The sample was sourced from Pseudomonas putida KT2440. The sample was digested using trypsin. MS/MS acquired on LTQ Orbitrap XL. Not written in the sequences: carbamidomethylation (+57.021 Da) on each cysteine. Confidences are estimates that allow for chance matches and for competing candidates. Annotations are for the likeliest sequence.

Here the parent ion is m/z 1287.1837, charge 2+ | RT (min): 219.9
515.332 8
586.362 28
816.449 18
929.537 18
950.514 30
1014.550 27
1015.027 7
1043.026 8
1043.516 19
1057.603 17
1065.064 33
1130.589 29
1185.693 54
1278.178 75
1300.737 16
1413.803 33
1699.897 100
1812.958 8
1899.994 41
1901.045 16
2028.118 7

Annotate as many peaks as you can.
y5 (515.332), y6 +A (586.362), y8 +TE (816.449), y9 +L (929.537), y10 +Q (1057.603), y11 +K (1185.693), y12 +D (1300.737), y13 +L (1413.803), y16 +GND (1699.897), y17 +L (1812.958), y18 +S (1899.994), y18++ (950.514), y20++ +GA (1014.550), y21++ +T (1065.064), y22++ +M (1130.589), precursor-H2O++ (1278.178)

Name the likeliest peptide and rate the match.
ISLMTGASLGNDLDKQLTEAGVLAR
Match probability: 0.99

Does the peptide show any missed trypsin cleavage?
1, located after K15.